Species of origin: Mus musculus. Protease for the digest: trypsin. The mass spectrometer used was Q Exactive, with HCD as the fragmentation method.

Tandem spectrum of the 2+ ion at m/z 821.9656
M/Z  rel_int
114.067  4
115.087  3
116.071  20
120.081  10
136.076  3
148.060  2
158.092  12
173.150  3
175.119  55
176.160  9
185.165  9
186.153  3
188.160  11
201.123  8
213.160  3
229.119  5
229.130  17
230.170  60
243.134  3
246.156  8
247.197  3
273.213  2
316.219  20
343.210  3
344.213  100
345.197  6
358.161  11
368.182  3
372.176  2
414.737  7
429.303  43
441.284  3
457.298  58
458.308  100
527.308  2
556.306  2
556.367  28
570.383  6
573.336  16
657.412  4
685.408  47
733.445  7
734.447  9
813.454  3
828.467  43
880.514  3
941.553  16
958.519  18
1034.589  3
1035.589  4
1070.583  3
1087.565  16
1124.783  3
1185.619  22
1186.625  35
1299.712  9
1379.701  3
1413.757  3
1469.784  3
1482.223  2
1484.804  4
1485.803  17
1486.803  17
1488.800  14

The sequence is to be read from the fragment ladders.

Precursor neutral mass is 1641.917 Da (m/z 821.9656, charge state 2+).

y ions read from the C-terminal end; the starting point is water plus a proton (19.018):
y1 175.119: +156.101 = R
y2 246.156: +71.037 = A
y4 458.308: +212.152 = a gap that fits L/I + V (order open)
y5 573.336: +115.028 = D
y? 958.519: +385.183 = an open gap
y? 1087.565: +129.046 = E
y? 1186.625: +99.060 = V
y? 1299.712: +113.087 = L/I
Last y ion to MH+: 343.21 = N with the terminal +229.16

b ions in order from the N-terminus, measured from a proton (1.007):
b1 344.213: +343.206 = N with the terminal +229.16
b2 457.298: +113.085 = L/I
b3 556.367: +99.069 = V
b4 685.408: +129.041 = E
b5 828.467: +143.059 = E(+14.02)
b6 941.553: +113.086 = L/I
b8 1185.619: +244.066 = a gap that fits D + E (order open)

From b 941.553, y 573.336 and the neutral mass: 129.04 = E

That gives (+229.16)-NLVEE(+14.02)LED<gap 212.152>AR; these steps do not settle the rest. Mass does not tell L from I, so L stands for either.

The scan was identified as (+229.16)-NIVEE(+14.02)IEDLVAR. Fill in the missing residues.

212.152: LV, 212.152 by calculation
Peptide mass: 1641.914 Da (calculated).

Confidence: 0.90
Fragment matches: 158.09 y(1)-NH3, 175.12 y(1), 185.17 int IV-CO, 201.12 int VE-CO, 213.16 int IV, 229.12 int VE, 229.13 y(2)-NH3, 230.17 whole tag, 243.13 int IE, 246.16 y(2), 316.22 a(1), 344.21 b(1), 358.16 int IED, 372.18 int VEE(+14.02), 429.30 a(2), 441.28 y(4)-NH3, 457.30 b(2), 458.31 y(4), 556.31 y(5)-NH3, 556.37 b(3), 573.34 y(5), 657.41 a(4), 685.41 b(4), 813.45 prec-NH3 2+, 828.47 b(5), 941.55 b(6), 958.52 y(8), 1087.57 y(9), 1185.62 b(8), 1186.63 y(10), 1299.71 y(11)